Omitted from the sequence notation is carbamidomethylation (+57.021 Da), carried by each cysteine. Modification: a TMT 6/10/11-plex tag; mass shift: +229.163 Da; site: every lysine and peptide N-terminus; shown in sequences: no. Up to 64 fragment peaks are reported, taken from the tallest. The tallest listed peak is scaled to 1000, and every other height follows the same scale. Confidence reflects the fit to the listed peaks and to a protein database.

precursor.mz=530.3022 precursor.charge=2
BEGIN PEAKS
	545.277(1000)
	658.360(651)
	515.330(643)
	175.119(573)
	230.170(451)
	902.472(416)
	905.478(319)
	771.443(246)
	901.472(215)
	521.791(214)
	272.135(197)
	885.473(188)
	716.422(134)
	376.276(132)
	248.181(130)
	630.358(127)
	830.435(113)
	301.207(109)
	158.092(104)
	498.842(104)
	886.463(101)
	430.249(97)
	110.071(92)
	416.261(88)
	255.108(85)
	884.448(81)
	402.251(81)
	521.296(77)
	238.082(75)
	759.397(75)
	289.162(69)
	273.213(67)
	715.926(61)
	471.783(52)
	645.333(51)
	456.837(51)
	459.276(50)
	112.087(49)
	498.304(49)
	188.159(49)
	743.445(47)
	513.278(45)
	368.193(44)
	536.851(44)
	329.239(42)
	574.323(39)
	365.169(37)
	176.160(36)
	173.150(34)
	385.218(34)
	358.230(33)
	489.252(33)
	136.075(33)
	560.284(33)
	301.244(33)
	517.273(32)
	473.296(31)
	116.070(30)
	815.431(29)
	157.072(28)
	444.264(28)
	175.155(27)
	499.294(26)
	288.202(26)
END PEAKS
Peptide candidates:
#1 AEDLLNR (near certain, 99%)
Elemental formula: C42[13C]4H79N12[15N]O15 | Calculated monoisotopic mass: 1058.5923 Da | Matched intensity: 59% | Backbone bonds with an ion: 6 of 6 | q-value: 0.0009 | Observed mass: 1058.590 Da | Order not shown by the fragments: none
Annotated peaks: 175.119 -> y1, 289.162 -> y2, 515.330 -> y4, 630.358 -> y5, 759.397 -> y6, 301.207 -> b1, 430.249 -> b2, 545.277 -> b3, 658.360 -> b4, 771.443 -> b5, 158.092 -> y1-NH3, 272.135 -> y2-NH3, 385.218 -> y3-NH3, 498.304 -> y4-NH3, 273.213 -> a1, 743.445 -> a5, 521.296 -> precursor-H2O++, 521.791 -> precursor-NH3++, 112.087 -> imm R-NH3, 230.170 -> cleaved tag

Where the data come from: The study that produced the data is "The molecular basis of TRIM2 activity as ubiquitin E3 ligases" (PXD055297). Organisms in this study: Homo sapiens and Mus musculus. Sample details: method: TMT isobaric labelling, high pH reversed-phase fractionation, nanoLC-MS/MS DDA; fraction: fraction 7. The proteins underwent trypsin digestion. Precursors were fragmented using HCD.